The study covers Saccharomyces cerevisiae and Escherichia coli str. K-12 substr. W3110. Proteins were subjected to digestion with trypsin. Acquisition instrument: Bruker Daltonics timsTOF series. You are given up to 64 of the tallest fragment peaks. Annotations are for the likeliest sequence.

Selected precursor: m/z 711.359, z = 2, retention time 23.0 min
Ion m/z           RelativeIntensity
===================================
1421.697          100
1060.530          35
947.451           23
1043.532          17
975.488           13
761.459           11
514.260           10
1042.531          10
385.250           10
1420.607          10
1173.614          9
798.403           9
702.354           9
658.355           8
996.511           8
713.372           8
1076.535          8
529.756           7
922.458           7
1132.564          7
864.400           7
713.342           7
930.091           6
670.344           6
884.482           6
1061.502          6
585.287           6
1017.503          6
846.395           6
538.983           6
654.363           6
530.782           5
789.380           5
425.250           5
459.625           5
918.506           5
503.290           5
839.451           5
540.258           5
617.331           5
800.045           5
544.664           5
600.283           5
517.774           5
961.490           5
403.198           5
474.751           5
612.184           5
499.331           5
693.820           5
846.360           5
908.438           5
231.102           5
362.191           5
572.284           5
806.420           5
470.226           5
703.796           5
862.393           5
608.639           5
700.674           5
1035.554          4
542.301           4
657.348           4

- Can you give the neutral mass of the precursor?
  Taking the proton mass 1.00728 off the m/z and then multiplying by 2 gives 1420.703 Da.

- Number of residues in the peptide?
  A total of 13 residues.

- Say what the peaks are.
  362.191 [y3] | 403.198 [b4] | 702.354 [prec-H2O²⁺] | 789.380 [b7] | 846.395 [b8] | 947.451 [b9] | 1042.531 [b10-H2O] | 1060.530 [b10] | 1076.535 [y10] | 1173.614 [b11]

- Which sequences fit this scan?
  VVM[Oxidation]GEKEGTLITE, near certain